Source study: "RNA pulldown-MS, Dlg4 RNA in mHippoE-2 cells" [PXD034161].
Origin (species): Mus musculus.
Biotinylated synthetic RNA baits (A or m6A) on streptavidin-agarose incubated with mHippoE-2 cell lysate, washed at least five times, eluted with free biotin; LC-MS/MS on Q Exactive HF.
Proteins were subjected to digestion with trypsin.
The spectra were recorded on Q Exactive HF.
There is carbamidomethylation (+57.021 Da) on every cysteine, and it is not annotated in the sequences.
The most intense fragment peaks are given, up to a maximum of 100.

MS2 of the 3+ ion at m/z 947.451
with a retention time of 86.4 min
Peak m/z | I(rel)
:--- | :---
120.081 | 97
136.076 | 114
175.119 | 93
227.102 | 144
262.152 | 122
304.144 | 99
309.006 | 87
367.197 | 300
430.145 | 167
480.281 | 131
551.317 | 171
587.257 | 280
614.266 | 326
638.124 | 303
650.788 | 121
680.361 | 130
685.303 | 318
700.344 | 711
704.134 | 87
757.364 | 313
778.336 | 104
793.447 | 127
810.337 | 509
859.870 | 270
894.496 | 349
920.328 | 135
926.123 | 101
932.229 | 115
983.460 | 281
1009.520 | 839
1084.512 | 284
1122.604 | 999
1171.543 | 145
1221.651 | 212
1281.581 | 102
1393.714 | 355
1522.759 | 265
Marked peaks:
- 1122.604: y10
- 1009.520: y9
- 700.344: b6
- 810.337: b15(2+)
- 1393.714: y13
- 894.496: y8
- 757.364: b7
- 367.197: y3
- 1084.512: b10
- 983.460: b9
- 587.257: b5
- 859.870: b16(2+)
- 1522.759: y14
- 551.317: y5
- 1171.543: b11
- 227.102: int PE
- 480.281: y4
- 680.361: y6
- 793.447: y7
- 650.788: b12-H2O(2+)
- 136.076: imm(Y)
- 304.144: b2
Best hit: M[Oxidation]RGPELGPETSM[Oxidation]EGDVLDTLEALGYK
Estimated probability: 99%
Chemical formula: C120H194N30O45S2
Explained intensity: 75%
Bond coverage: 18 of 25
Residues the ladder does not order: M1-R2, G3-E5, P8-E9, G14-D15, G24-K26